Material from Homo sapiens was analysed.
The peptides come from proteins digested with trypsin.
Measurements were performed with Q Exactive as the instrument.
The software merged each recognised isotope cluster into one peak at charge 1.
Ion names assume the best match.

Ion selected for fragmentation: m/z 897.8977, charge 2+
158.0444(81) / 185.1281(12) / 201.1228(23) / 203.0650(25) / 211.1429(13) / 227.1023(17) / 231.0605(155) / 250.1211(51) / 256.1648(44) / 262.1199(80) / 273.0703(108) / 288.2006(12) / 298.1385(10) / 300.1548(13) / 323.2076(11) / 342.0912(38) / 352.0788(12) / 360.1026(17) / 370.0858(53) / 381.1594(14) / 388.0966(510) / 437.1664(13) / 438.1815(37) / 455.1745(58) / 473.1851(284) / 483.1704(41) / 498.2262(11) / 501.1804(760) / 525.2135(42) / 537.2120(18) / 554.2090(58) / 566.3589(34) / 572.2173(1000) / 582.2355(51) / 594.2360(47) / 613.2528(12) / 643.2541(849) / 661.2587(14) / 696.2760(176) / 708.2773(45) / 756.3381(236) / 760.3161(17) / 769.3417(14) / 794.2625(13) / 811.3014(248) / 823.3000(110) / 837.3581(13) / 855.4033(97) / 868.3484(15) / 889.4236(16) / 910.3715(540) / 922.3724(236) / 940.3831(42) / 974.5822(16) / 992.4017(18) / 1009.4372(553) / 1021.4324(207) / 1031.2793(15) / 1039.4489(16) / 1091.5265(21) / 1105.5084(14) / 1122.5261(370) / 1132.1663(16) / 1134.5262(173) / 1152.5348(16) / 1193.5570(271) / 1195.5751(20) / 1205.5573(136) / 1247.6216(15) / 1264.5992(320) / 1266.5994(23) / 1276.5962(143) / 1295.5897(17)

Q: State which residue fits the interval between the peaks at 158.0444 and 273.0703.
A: The residue mass of aspartate (D) is 115.0269, which matches the gap of 115.0259.

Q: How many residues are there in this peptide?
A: The peptide has 17 residues.

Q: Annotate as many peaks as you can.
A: b1 (158.0444), y2 (250.1211), b2 (273.0703), a3 (360.1026), b3-H2O (370.0858), y3 (381.1594), b3 (388.0966), y4 (438.1815), y5 (525.2135), y6 (582.2355), y7 (696.2760), y8 (811.3014)

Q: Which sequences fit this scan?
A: (+42.01)-DDDTAVLVIDNGSGMCK
Confidence in the match: 85%
Not ruled out: (+42.01)-DDDTAVLIVDNGSGMCK (prob. 5%)

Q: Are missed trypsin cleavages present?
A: Zero missed sites.

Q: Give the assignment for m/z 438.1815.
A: The identity of the m/z 438.1815 peak is y4: the last 4 residues (GMCK), charge 1+.

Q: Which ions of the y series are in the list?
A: y2, y3, y4, y5, y6, y7 and y8.